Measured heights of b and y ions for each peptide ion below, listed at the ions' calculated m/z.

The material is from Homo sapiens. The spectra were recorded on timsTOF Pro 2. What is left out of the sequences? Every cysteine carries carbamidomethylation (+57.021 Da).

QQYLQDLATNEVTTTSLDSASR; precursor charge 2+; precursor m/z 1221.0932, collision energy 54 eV
1) Peak: 420.1878 / 454 "b3"
2) Peak: 420.2201 / 411 "y4"
3) Peak: 533.2719 / 178 "b4"
4) Peak: 535.2471 / 643 "y5"
5) Peak: 648.3311 / 858 "y6"
6) Peak: 735.3632 / 662 "y7"
7) Peak: 836.4108 / 999 "y8"
8) Peak: 889.4414 / 613 "b7"
9) Peak: 937.4585 / 521 "y9"
10) Peak: 960.4785 / 809 "b8"
11) Peak: 1038.5062 / 294 "y10"
12) Peak: 1061.5262 / 490 "b9"
13) Peak: 1175.5691 / 392 "b10"
14) Peak: 1304.6117 / 386 "b11"
15) Peak: 1403.6802 / 123 "b12"
16) Peak: 1481.7078 / 527 "y14"
17) Peak: 1552.7449 / 325 "y15"

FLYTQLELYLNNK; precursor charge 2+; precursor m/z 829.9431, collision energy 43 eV
1) Peak: 261.1557 / 999 "y2"
2) Peak: 375.1987 / 575 "y3"
3) Peak: 651.3461 / 752 "y5"
4) Peak: 764.4301 / 580 "y6"
5) Peak: 766.4134 / 787 "b6"
6) Peak: 893.4727 / 353 "y7"
7) Peak: 1006.5568 / 550 "y8"
8) Peak: 1398.7263 / 66 "y11"
9) Peak: 1398.7303 / 222 "b11"

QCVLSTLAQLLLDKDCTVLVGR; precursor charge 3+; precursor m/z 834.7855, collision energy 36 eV
1) Peak: 331.2088 / 500 "y3"
2) Peak: 388.1649 / 528 "b3"
3) Peak: 501.2490 / 350 "b4"
4) Peak: 524.2844 / 157 "y9++"
5) Peak: 543.3613 / 549 "y5"
6) Peak: 694.8820 / 792 "y12++"
7) Peak: 751.4240 / 757 "y13++"
8) Peak: 802.4128 / 699 "b7"
9) Peak: 804.4396 / 714 "y7"
10) Peak: 850.9718 / 999 "y15++"
11) Peak: 919.4666 / 171 "y8"
12) Peak: 958.0377 / 485 "y17++"
13) Peak: 1001.5084 / 414 "b9"
14) Peak: 1001.5537 / 564 "y18++"
15) Peak: 1047.5615 / 471 "y9"
16) Peak: 1058.0957 / 863 "y19++"
17) Peak: 1107.6300 / 164 "y20++"
18) Peak: 1162.5885 / 514 "y10"

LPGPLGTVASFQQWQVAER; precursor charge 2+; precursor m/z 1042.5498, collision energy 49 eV
1) Peak: 268.1656 / 999 "b3"
2) Peak: 474.2671 / 213 "y4"
3) Peak: 478.3024 / 345 "b5"
4) Peak: 602.3256 / 345 "y5"
5) Peak: 788.4050 / 590 "y6"
6) Peak: 806.4771 / 404 "b9"
7) Peak: 916.4636 / 122 "y7"
8) Peak: 1349.6597 / 292 "y11"
9) Peak: 1549.7758 / 425 "y13"

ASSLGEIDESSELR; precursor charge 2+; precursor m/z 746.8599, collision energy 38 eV
1) Peak: 246.1084 / 498 "b3"
2) Peak: 288.2030 / 464 "y2"
3) Peak: 359.1925 / 260 "b4"
4) Peak: 416.2140 / 252 "b5"
5) Peak: 417.2456 / 288 "y3"
6) Peak: 504.2776 / 176 "y4"
7) Peak: 545.2566 / 470 "b6"
8) Peak: 591.3097 / 999 "y5"
9) Peak: 720.3522 / 418 "y6"
10) Peak: 835.3792 / 195 "y7"
11) Peak: 948.4633 / 350 "y8"
12) Peak: 1077.5059 / 407 "y9"
13) Peak: 1134.5273 / 503 "y10"
14) Peak: 1247.6113 / 195 "y11"
15) Peak: 1334.6434 / 127 "y12"

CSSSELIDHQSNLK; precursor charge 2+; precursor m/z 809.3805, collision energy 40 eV
1) Peak: 248.0699 / 837 "b2"
2) Peak: 374.2398 / 433 "y3"
3) Peak: 461.2718 / 285 "y4"
4) Peak: 551.1766 / 414 "b5"
5) Peak: 589.3304 / 752 "y5"
6) Peak: 664.2607 / 380 "b6"
7) Peak: 726.3893 / 319 "y6"
8) Peak: 841.4163 / 866 "y7"
9) Peak: 954.5003 / 999 "y8"
10) Peak: 1029.4305 / 228 "b9"
11) Peak: 1067.5844 / 742 "y9"
12) Peak: 1196.6270 / 638 "y10"
13) Peak: 1283.6591 / 224 "y11"
14) Peak: 1370.6910 / 233 "y12"

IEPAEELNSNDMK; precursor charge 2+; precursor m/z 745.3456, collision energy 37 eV
1) Peak: 278.1533 / 605 "y2"
2) Peak: 594.2552 / 781 "y5"
3) Peak: 669.3090 / 999 "b6"
4) Peak: 708.2981 / 297 "y6"
5) Peak: 950.4247 / 563 "y8"
6) Peak: 1079.4674 / 575 "y9"
7) Peak: 1150.5045 / 291 "y10"

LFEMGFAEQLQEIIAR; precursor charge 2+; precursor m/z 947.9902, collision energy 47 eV
1) Peak: 390.2024 / 710 "b3"
2) Peak: 521.2429 / 999 "b4"
3) Peak: 578.2643 / 850 "b5"
4) Peak: 729.4254 / 605 "y6"
5) Peak: 796.3698 / 868 "b7"
6) Peak: 925.4124 / 622 "b8"
7) Peak: 970.5680 / 964 "y8"
8) Peak: 1099.6106 / 228 "y9"
9) Peak: 1170.6477 / 394 "y10"
10) Peak: 1374.7375 / 675 "y12"